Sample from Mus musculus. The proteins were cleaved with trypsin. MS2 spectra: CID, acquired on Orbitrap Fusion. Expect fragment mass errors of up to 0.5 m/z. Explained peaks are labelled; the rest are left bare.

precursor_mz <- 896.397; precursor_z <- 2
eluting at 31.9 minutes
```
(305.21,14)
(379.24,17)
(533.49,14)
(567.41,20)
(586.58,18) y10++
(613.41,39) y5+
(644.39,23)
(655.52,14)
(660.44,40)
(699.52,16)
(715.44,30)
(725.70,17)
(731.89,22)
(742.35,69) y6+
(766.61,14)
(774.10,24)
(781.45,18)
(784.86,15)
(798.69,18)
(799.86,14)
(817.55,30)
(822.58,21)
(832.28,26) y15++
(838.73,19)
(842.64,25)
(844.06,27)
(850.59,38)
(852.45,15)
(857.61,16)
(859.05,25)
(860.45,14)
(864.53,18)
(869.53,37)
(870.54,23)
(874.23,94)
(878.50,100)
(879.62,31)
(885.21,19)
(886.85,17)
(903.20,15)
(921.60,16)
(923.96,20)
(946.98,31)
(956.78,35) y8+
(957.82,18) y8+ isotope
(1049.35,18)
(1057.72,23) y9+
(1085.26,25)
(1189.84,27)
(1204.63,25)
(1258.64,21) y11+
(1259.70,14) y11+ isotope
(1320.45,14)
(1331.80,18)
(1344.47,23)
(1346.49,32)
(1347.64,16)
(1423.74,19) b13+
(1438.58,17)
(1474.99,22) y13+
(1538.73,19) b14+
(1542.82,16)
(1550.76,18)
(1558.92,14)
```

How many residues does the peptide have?
16 residues.

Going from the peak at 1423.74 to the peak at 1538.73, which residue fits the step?
The gap is 114.99, which matches aspartate (D), residue mass 115.03.

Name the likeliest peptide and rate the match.
ESTESSNTTIEDEDVK(+8) (confidence 0.99)